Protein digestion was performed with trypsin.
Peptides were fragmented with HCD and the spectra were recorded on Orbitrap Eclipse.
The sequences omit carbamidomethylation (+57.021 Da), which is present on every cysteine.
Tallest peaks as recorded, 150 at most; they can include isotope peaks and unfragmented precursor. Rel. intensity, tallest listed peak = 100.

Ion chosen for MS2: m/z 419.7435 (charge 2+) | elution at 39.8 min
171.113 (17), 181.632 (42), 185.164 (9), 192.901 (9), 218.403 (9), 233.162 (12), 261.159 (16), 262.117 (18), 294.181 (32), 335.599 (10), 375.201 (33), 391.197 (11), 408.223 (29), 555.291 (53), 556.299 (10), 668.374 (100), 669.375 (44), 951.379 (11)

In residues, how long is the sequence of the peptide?
Length: 7 residues.

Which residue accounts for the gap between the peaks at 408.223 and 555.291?
Spacing 147.068 -> phenylalanine (F), residue mass 147.068.

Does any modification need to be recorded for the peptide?
Negative.

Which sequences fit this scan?
AVLFNFK, probability 99%

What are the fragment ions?
294.181: y2+, 408.223: y3+, 555.291: y4+, 668.374: y5+, 171.113: b2+, 391.197: y3-NH3+, 233.162: int LF-CO, 261.159: int LF, 262.117: int FN, 375.201: int LFN, 556.299: y4+ isotope, 669.375: y5+ isotope

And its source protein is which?
Chromo domain-containing protein 1 (CHD1, P32657), residues 1117 to 1123.

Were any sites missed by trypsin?
Missed sites: 0.

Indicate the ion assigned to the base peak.
The m/z 668.374 peak is y5+, meaning the last 5 residues (LFNFK), charge 1+.

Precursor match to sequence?
That is an error of -2.9 ppm, since the calculated m/z is 419.7447.